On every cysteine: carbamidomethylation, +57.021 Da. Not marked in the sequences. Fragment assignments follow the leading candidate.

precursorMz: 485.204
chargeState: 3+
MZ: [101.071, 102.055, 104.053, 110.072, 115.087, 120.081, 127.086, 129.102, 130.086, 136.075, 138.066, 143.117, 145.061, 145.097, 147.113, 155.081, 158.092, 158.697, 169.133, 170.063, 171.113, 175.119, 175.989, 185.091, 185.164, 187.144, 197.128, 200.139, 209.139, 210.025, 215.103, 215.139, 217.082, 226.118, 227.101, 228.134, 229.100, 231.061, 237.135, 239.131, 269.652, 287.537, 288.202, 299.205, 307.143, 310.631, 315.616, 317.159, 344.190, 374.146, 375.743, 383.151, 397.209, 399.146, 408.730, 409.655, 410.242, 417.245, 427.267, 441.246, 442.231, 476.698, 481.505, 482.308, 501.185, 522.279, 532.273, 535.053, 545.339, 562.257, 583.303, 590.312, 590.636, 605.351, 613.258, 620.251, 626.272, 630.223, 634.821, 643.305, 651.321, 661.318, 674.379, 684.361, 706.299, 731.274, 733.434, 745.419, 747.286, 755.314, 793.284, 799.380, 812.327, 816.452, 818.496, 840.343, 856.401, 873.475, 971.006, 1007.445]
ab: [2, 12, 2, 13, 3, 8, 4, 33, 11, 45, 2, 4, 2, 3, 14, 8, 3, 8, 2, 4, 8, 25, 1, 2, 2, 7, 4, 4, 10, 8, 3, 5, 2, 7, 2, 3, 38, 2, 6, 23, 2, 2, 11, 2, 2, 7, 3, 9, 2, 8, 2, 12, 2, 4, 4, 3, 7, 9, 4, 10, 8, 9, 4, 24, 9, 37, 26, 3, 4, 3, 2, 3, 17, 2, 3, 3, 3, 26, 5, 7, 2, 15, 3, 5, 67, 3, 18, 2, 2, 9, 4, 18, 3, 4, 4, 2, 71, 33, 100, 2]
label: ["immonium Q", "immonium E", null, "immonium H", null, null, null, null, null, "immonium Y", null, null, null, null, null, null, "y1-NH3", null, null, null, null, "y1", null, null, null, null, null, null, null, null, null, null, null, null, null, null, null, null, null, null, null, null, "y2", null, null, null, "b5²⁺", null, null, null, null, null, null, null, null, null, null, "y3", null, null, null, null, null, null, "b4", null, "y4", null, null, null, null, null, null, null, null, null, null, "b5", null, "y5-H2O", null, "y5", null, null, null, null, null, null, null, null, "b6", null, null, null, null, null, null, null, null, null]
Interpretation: [Gln->pyro-Glu]-QHHDEYEDEIR - almost certain, 99%
Modified residues: cyclisation to pyroglutamate on the N-terminus
Calculated monoisotopic mass: 1452.5906 Da
Explained intensity: 21%
Protein: Carboxypeptidase D (CPD, O75976)
Organism: Homo sapiens
Order taken from the database: Q1-D4

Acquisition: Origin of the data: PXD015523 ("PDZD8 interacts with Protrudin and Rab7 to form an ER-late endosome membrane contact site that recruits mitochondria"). The sample under study is from Homo sapiens. The protein sample was treated with trypsin for digestion. The mass spectrometer was Q Exactive Plus. Fragment peaks have been charge-reduced to 1+ wherever their charge could be determined.